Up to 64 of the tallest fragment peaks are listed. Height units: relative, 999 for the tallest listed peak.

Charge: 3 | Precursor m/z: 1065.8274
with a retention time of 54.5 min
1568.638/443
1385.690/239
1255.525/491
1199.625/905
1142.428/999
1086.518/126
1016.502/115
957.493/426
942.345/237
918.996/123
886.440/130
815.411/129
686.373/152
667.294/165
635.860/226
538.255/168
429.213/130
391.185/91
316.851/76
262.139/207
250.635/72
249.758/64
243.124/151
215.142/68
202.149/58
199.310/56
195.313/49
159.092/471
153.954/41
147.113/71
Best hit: KIEDSIEAAIEWLEANQLAEC(cam)DEFEDK (prob. 99%)
PTMs: carbamidomethylation on C21 | Formula: C138H211N33O52S | Calculated monoisotopic mass: 3194.4602 Da | Mass error: +0.1 ppm | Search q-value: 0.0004 | Protein match: Heat shock 70 kDa protein 3 (HSP70-3, O65719) | Location: 575-601 | Order taken from the database: K1-I6, I10-E11, L13-E14, A15-Q17, A19-E20, C21-D22
Annotation: {"y1+": 147.11, "imm. W": 159.09, "y2+": 262.14, "y3+": 391.19, "internal IEW": 429.21, "y4+": 538.26, "y5+": 667.29, "b6+": 686.37, "b7+": 815.41, "b8+": 886.44, "y7+": 942.35, "b9+": 957.49, "y9+": 1142.43, "b11+": 1199.63, "y10+": 1255.53, "b12+": 1385.69, "y13+": 1568.64}

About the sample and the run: This sample is of Arabidopsis thaliana origin. The enzyme used for digestion was trypsin.